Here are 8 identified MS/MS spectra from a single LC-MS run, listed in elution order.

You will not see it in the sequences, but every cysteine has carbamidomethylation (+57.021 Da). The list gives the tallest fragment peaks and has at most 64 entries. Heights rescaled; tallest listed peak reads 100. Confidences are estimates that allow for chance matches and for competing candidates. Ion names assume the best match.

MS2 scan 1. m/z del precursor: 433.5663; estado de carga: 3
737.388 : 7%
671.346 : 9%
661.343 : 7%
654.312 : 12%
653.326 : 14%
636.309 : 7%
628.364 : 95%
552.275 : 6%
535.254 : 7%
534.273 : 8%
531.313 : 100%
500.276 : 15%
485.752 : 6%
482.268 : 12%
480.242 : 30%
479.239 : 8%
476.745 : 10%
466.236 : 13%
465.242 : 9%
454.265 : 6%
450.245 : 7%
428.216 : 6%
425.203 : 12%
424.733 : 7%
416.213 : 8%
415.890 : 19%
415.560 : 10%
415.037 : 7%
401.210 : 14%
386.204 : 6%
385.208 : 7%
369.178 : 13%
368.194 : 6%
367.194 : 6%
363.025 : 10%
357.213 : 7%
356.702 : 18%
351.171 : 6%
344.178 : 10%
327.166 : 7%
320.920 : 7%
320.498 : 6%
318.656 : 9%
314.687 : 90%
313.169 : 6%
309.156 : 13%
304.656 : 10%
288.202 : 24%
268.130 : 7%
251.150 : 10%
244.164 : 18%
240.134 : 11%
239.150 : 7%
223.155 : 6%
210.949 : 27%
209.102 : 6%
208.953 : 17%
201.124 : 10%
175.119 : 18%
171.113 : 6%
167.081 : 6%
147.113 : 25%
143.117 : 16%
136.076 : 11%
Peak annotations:
ion	m/z
y(1)	147.113
internal SL	201.124
b(2)-H2O	239.150
b(2)-NH3	240.134
y(6)++	314.687
b(6)-H2O++	327.166
y(7)-NH3++	356.702
b(3)-H2O	368.194
b(3)-NH3	369.178
internal PSSL	385.208
b(3)	386.204
b(4)-H2O	465.242
b(9)++	476.745
internal PSTPP	480.242
y(5)	531.313
b(5)-H2O	552.275
y(6)	628.364
b(6)-H2O	653.326
b(6)-NH3	654.312
Interpretation: QKEPSTPPSSLK
Probability: 90%
Mods: none | Molecular formula: C56H95N15O20 | Matched intensity: 51% | Source protein: pre-rRNA processing protein FTSJ3 (Ftsj3, G3HCU9) | Position in protein: 551-562 | Precursor neutral mass: 1297.677 Da

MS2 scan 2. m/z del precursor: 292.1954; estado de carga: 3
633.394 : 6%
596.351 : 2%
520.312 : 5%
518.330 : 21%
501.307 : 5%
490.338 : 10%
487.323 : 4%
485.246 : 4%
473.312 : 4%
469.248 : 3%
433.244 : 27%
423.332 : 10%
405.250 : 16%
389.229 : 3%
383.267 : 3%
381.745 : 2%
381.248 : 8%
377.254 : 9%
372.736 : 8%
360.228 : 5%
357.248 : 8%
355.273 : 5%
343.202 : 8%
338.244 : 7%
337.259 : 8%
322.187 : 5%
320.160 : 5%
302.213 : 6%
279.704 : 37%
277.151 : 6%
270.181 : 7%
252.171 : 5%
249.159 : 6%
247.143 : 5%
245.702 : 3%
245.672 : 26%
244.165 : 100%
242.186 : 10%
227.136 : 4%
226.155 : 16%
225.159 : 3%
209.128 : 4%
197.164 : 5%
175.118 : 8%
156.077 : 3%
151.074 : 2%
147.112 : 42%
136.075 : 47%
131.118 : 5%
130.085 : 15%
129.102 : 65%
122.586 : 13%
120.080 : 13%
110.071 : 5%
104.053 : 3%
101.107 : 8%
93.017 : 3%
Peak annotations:
ion	m/z
immonium K	101.107
y(2)++	122.586
y(1)-H2O	129.102
y(1)-NH3	130.085
immonium Y	136.075
y(1)	147.112
b(2)-NH3	225.159
y(2)-H2O	226.155
y(2)-NH3	227.136
b(2)	242.186
y(2)	244.165
internal LY-CO	249.159
internal LY	277.151
b(3)-H2O	337.259
b(3)-NH3	338.244
b(3)	355.273
y(3)	357.248
y(6)-NH3++	372.736
y(6)++	381.248
internal KLY	405.250
a(4)	490.338
b(4)-NH3	501.307
b(4)	518.330
y(4)	520.312
y(5)	633.394
Interpretation: LKLYLPK
Probability: 99%
Mods: none | Molecular formula: C44H75N9O9 | Matched intensity: 65% | Precursor neutral mass: 873.564 Da

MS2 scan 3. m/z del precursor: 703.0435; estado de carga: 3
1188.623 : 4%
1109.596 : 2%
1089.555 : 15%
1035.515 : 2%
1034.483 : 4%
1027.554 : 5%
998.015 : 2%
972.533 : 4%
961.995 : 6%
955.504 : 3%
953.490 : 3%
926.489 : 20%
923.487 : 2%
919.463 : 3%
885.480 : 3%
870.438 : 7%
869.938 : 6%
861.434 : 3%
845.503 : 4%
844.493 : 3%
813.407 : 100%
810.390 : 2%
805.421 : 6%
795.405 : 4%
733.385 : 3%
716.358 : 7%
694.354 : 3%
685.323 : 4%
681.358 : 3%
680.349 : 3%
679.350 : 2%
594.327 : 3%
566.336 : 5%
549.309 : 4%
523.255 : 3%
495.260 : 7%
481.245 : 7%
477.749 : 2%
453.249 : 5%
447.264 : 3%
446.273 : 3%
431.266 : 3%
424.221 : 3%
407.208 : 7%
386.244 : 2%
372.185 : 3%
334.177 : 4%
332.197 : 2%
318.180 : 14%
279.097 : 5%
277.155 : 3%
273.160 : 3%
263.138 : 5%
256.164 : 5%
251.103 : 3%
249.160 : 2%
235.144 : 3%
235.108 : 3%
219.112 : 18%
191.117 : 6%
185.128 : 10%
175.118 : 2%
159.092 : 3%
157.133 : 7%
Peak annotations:
ion	m/z
a(2)	157.133
y(1)	175.118
b(2)	185.128
b(3)	256.164
y(4)	446.273
y(13)-H2O++	681.358
y(15)++	805.421
y(8)	844.493
y(16)-NH3++	861.434
y(16)++	869.938
y(16)++ M+1	870.438
y(17)++	926.489
y(18)-NH3++	953.490
y(9)-NH3	955.504
y(18)++	961.995
y(9)	972.533
y(10)	1109.596
Interpretation: LAALETEAAQHQAVIDGLTR
Probability: 90%
Mods: none | Molecular formula: C90H151N27O31 | Matched intensity: 23% | Precursor neutral mass: 2106.109 Da
Likely co-fragmented peptide: FAVYLPPQAESGK (2+), giving b(2) 219.112, b(3) 318.180, b(4) 481.245, b(5) 594.327, y(7) 716.358, y(8) 813.407, y(10) 1089.555, y(11) 1188.623

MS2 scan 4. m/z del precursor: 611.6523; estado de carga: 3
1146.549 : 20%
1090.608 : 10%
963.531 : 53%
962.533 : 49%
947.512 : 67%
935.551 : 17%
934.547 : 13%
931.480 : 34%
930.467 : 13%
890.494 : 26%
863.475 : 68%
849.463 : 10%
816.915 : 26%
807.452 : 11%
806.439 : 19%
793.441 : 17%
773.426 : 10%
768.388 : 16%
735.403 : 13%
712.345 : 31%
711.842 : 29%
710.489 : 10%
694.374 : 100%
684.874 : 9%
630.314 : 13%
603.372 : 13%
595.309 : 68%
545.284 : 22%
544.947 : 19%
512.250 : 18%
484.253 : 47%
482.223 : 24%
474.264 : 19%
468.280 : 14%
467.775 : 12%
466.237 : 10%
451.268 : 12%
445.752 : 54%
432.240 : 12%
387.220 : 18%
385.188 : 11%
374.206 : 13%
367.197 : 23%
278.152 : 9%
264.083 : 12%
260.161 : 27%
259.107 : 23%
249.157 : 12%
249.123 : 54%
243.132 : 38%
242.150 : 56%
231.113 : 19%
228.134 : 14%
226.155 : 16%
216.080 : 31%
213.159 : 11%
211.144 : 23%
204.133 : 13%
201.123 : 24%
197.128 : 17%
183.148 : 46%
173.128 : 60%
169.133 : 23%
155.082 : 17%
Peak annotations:
ion	m/z
a(2)	173.128
b(2)	201.123
y(2)	278.152
y(6)++	387.220
y(13)+++	544.947
y(13)+++ M+1	545.284
y(10)++	630.314
y(11)++	711.842
y(11)++ M+1	712.345
y(12)++	768.388
y(6)	773.426
y(13)++	816.915
y(9)	1146.549
Interpretation: TVPLYLEEDIRPEMK
Probability: 90%
Mods: none | Molecular formula: C82H133N19O26S | Matched intensity: 18% | Precursor neutral mass: 1831.935 Da
Likely co-fragmented peptide: EFGPVVIDYGK (2+), giving y(2) 204.133, y(3) 367.197, y(4) 482.223, y(5) 595.309, y(6) 694.374, y(7) 793.441, y(8) 890.494, y(9) 947.512

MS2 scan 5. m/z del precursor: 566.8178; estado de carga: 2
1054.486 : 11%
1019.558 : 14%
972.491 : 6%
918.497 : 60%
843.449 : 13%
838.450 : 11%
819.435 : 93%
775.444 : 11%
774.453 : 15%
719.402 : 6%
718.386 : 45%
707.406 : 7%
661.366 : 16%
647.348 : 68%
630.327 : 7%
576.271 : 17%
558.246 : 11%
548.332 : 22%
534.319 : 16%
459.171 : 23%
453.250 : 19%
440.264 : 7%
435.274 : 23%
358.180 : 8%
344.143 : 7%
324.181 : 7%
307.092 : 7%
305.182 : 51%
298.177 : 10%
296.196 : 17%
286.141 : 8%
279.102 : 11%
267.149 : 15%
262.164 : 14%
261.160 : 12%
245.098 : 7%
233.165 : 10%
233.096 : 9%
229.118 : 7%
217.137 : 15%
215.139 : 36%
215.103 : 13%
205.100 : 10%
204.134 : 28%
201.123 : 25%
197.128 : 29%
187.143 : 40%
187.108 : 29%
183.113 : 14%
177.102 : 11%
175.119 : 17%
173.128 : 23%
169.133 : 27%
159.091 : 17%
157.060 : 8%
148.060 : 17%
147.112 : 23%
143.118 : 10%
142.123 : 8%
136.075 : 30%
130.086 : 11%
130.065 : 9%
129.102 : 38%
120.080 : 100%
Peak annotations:
ion	m/z
immonium F	120.080
internal TV-CO	173.128
y(1)	175.119
internal TV-H2O	183.113
a(2)	187.143
b(2)-H2O	197.128
internal TV	201.123
b(2)	215.139
internal DL	229.118
internal LF-CO	233.165
internal LF	261.160
b(3)-H2O	296.196
y(5)++	324.181
y(3)	435.274
y(5)-NH3	630.327
y(5)	647.348
y(6)	718.386
y(7)	819.435
y(8)	918.497
y(9)	1019.558
Interpretation: LTVTAPDLFR
Probability: 99%
Mods: none | Molecular formula: C52H85N13O15 | Matched intensity: 49% | Precursor neutral mass: 1131.621 Da

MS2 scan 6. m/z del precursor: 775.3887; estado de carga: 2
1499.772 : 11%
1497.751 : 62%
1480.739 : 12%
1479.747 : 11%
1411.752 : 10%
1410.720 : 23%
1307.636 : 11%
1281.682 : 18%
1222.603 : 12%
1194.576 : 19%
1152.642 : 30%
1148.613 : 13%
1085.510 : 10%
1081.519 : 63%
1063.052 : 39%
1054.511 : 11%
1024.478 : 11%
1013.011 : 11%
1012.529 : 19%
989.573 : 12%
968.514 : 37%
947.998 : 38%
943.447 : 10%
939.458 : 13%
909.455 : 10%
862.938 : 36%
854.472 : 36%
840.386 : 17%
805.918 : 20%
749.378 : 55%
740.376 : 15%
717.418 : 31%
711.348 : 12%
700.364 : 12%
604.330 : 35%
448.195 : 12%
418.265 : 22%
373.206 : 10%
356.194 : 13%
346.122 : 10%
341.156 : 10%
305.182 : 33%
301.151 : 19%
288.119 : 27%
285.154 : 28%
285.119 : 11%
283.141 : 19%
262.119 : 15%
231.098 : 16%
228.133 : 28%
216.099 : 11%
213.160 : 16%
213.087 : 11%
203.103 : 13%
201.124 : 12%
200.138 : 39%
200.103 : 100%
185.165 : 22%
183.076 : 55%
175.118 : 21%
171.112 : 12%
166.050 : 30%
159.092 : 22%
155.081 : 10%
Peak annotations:
ion	m/z
b(2)	171.112
y(1)	175.118
b(3)	285.154
b(4)	356.194
y(7)	909.455
y(8)	1024.478
y(9)	1081.519
y(10)	1194.576
Interpretation: LGNALGDFTCVNLR
Probability: 90%
Mods: only the fixed ones | Molecular formula: C66H108N20O21S | Matched intensity: 12% | Precursor neutral mass: 1548.763 Da
Likely co-fragmented peptide: AQTEGINISEEALNHLGEIGTK (3+), giving b(2) 200.103, b(3) 301.151, y(3) 305.182, y(4) 418.265, y(6) 604.330, y(8) 854.472, y(9) 968.514, y(12) 1281.682, y(13) 1410.720, y(14) 1497.751

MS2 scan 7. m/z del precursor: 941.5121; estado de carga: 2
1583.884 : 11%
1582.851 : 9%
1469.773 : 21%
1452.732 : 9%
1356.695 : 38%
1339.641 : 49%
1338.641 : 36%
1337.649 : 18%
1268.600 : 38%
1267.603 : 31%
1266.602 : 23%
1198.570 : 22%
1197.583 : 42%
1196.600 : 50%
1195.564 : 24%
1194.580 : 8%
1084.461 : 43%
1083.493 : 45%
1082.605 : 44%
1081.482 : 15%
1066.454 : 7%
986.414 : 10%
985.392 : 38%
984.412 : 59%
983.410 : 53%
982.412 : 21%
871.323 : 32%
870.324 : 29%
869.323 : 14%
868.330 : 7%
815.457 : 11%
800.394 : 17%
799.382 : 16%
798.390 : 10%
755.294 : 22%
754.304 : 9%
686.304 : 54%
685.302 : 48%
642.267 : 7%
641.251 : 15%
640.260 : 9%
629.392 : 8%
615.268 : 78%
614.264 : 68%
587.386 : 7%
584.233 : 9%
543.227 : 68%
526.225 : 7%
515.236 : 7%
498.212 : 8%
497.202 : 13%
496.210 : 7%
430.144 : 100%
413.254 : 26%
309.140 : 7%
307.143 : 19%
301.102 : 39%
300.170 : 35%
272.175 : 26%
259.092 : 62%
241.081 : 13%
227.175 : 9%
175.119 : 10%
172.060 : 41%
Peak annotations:
ion	m/z
y(1)	175.119
a(2)	272.175
b(2)	300.170
b(3)	413.254
y(5)	629.392
y(7)	815.457
y(10)	1082.605
y(12)-NH3	1339.641
y(12)	1356.695
y(13)-NH3	1452.732
y(13)	1469.773
y(14)	1582.851
Interpretation: WLLLCNPGLADIIVER
Probability: 90%
Mods: only the fixed ones | Molecular formula: C86H140N22O23S | Matched intensity: 17% | Precursor neutral mass: 1881.010 Da

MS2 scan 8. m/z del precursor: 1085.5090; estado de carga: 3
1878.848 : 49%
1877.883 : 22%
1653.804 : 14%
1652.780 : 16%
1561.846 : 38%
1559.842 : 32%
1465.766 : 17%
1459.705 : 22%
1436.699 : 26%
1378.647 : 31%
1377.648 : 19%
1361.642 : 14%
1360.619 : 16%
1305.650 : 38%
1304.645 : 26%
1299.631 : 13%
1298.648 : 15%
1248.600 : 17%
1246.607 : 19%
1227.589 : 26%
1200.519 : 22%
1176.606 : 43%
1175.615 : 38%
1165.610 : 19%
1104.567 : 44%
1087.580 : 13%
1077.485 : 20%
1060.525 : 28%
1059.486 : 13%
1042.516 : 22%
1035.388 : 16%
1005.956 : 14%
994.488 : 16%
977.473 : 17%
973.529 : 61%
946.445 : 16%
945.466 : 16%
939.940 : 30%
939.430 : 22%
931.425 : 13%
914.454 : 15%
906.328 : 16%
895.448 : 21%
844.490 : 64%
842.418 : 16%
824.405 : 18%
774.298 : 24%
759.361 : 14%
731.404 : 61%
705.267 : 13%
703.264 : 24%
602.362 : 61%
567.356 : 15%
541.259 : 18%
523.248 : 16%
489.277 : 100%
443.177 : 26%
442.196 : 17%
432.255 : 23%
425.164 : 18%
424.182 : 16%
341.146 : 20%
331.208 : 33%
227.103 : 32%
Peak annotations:
ion	m/z
internal PE	227.103
y(3)	331.208
internal PDQ	341.146
y(4)	432.255
internal PESE	443.177
y(5)	489.277
internal PDQTV	541.259
y(6)	602.362
y(7)	731.404
b(8)-H2O	824.405
b(8)	842.418
y(8)	844.490
b(9)-H2O	895.448
y(17)++	939.430
y(9)	973.529
b(10)-H2O	1042.516
b(10)	1060.525
y(10)	1104.567
y(11)	1175.615
b(11)	1246.607
y(12)	1304.645
y(12) M+1	1305.650
b(12)-NH3	1360.619
b(12)	1377.648
b(12) M+1	1378.647
y(17)	1877.883
Interpretation: SLTPDQTVAFWMPESEMEAMELELGTGVR
Probability: 99%
Mods: none | Molecular formula: C141H220N34O48S3 | Matched intensity: 54% | Source protein: Arpin (LOC100753100, A0A8C2MW47) | Position in protein: 131-159 | Precursor neutral mass: 3253.505 Da

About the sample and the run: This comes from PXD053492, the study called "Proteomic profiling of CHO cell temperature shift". Sample organism: Cricetulus griseus. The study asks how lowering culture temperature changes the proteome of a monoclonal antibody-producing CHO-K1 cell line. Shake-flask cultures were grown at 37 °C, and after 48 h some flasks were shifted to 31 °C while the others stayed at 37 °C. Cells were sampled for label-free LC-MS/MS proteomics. Conditions of this sample: strain: CHO-K1 (monoclonal antibody producing); material: cells; medium: SFM-II; treatment: temperature shift to 31 °C. The protease used was trypsin. Precursors were fragmented using HCD; instrument: Orbitrap Eclipse.